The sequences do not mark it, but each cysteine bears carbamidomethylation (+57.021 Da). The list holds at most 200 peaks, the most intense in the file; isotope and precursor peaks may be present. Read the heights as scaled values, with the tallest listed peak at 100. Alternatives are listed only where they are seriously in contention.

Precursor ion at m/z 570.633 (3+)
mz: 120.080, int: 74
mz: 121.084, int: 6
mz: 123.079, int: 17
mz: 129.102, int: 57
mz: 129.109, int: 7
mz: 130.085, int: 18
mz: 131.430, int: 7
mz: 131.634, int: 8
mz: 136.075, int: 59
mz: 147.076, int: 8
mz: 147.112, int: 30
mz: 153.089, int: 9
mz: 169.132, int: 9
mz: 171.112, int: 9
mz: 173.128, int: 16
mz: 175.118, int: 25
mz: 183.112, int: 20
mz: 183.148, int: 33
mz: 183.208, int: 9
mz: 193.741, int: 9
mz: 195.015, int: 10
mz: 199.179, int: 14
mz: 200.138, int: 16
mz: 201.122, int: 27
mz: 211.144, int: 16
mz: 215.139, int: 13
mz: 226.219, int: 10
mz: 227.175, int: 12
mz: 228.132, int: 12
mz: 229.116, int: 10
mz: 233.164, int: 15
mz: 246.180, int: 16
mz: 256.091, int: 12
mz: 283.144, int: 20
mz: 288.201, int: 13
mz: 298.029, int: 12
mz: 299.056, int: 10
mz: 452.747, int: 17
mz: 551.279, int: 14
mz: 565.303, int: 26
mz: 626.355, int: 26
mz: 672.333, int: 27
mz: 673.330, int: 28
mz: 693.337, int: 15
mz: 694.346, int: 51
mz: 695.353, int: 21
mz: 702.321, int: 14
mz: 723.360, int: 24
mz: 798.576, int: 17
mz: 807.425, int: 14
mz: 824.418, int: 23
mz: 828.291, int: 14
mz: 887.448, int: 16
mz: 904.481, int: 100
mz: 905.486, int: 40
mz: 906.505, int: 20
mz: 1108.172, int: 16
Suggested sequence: IGGSTYQVPIEVSGFR
Certainty: fairly confident, 90%
Formula: C77H120N20O24 | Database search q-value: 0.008 | Observed mass: 1708.877 Da | Residues whose order the peaks leave open: I1-G2, S4-V8, V12-F15
Fragment ions:
y8	904.481
imm(F)	120.080
imm(Y)	136.075
y6	694.346
y8 iso1	905.486
y5	565.303
y1	175.118
y6 iso1	695.353
y8^2	452.747
a3	200.138
y8-NH3	887.448
y7	807.425
b3	228.132
b2	171.112
imm(F) iso1	121.084

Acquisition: The digestion used trypsin. Measured on Q Exactive (HCD).